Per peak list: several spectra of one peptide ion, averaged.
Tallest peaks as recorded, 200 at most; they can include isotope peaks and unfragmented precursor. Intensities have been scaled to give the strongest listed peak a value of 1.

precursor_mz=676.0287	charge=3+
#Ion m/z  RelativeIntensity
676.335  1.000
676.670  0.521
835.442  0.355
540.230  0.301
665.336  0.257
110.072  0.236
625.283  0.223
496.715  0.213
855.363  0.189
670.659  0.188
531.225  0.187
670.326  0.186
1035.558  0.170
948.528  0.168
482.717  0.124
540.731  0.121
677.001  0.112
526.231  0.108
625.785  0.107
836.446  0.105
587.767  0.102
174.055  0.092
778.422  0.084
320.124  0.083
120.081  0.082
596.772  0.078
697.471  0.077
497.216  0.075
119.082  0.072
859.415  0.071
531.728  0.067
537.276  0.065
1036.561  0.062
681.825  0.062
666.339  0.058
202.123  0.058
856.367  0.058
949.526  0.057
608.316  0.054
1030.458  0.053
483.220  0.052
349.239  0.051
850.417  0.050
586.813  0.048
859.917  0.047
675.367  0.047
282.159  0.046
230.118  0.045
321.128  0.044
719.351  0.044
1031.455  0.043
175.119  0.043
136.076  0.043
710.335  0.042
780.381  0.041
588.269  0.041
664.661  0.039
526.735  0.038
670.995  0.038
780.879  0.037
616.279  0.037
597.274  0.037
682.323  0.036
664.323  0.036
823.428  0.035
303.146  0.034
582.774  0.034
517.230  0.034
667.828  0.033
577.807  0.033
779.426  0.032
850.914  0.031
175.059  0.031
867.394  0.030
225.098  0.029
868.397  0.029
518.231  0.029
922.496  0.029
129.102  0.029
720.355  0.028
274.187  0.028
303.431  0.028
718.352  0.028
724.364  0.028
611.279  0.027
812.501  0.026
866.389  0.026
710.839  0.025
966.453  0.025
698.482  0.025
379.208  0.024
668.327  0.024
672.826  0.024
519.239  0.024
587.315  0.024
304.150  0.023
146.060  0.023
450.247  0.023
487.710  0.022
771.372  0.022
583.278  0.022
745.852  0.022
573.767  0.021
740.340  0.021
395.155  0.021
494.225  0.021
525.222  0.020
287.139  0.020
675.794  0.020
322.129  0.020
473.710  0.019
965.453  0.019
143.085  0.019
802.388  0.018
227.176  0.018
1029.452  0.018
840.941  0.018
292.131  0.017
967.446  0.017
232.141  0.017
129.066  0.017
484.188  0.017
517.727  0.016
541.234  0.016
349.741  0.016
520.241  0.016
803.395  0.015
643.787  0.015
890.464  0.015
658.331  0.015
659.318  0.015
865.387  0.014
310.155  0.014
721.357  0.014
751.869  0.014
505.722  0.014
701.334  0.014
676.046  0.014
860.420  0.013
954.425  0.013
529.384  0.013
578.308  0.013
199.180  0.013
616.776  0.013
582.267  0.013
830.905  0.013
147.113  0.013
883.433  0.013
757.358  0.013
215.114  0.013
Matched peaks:
y1 +R	175.12
y4 +LIK	529.38
y6 +PA	697.47
y6++	349.24
y7 +D	812.50
b10	954.43
b15-H2O++	740.34
imm H	110.07
imm F	120.08
y6++ isotope	349.74
y6 isotope	698.48
What it could be:
* GTDTGHLNGTFLDPALIKR (probable, 90%)
Intensity explained: 7% | Cleavages seen: 5 of 18

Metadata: The sample comes from Escherichia coli. The technique used to fragment the peptides was HCD.